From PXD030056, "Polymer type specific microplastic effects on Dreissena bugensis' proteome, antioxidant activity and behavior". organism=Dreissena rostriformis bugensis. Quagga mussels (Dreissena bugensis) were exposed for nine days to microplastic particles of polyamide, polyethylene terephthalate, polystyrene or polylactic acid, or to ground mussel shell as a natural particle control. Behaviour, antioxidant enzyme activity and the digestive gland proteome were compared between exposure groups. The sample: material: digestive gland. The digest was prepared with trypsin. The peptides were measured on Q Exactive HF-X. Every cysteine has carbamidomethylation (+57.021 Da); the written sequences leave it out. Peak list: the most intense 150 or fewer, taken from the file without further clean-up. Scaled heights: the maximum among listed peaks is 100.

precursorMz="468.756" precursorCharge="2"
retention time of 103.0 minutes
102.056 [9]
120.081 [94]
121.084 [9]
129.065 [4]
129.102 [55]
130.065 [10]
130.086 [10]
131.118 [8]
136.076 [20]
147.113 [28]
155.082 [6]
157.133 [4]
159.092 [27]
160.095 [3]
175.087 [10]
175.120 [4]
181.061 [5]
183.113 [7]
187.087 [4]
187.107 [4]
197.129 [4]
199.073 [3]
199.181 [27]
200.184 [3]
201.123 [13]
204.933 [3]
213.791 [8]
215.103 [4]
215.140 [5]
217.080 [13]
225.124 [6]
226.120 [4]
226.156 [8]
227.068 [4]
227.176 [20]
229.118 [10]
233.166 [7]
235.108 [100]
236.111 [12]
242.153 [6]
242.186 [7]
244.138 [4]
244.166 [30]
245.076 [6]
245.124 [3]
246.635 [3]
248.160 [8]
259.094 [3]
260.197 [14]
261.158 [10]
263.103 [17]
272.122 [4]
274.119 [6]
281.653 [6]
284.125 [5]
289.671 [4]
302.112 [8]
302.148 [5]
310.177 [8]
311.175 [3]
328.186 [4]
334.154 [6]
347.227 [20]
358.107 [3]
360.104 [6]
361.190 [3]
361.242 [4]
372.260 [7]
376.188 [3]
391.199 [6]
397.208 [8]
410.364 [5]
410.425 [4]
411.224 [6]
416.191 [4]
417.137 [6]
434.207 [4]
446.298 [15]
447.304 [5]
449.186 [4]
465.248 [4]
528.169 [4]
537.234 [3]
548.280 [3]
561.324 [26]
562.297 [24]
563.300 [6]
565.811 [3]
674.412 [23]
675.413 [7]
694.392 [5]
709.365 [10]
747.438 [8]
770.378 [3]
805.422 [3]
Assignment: DFIDVSLK
Confidence: 0.99
Chemical formula: C43H69N9O14 | Calculated mass: 935.4964 Da | Explained intensity: 46% | Observed mass: 935.497 Da | Order not shown by the fragments: D1-F2
Explained peaks: 147.11 -> y_1; 260.20 -> y_2; 347.23 -> y_3; 446.30 -> y_4; 561.32 -> y_5; 674.41 -> y_6; 263.10 -> b_2; 376.19 -> b_3; 129.10 -> y_1-H2O; 130.09 -> y_1-NH3; 242.19 -> y_2-H2O; 215.14 -> y_4-NH3 2+; 235.11 -> a_2; 328.19 -> internal IDV; 120.08 -> immonium F; 121.08 -> immonium F isotope; 236.11 -> a_2 isotope; 447.30 -> y_4 isotope; 675.41 -> y_6 isotope